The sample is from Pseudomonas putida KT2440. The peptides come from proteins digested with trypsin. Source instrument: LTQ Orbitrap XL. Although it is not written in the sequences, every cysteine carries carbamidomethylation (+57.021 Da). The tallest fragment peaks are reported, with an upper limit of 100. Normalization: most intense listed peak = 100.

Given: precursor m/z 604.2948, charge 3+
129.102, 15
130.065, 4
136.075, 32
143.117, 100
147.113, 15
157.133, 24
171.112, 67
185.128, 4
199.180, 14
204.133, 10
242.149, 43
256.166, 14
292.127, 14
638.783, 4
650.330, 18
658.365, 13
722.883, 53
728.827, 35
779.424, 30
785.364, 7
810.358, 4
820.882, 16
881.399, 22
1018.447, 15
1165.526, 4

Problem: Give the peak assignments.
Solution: y1 (147.11), y5 (650.33), y6 (810.36), y7 (881.40), y8 (1018.45), y9 (1165.53), y11^2 (728.83), y12^2 (785.36), y13^2 (820.88), b2 (171.11), b3 (242.15), y1-H2O (129.10), y10-NH3^2 (638.78), a2 (143.12), internal-LA-CO (157.13), internal-LA (185.13), internal-YQ (292.13), Imm-Y (136.08)

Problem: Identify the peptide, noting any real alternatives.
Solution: GLALYQFHACPFCVK
Conf.: confident
Other possibilities: nothing close

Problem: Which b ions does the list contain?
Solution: b2 and b3.

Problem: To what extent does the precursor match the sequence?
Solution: Using the theoretical m/z of 604.2971, one obtains an error of -3.8 ppm.

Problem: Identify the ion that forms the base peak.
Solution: The m/z 143.117 peak is a2, meaning the first 2 residues (GL), charge 1+, minus CO.

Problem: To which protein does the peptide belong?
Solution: GST N-terminal domain-containing protein (PP_1822, Q88LV5), residues 42 to 56.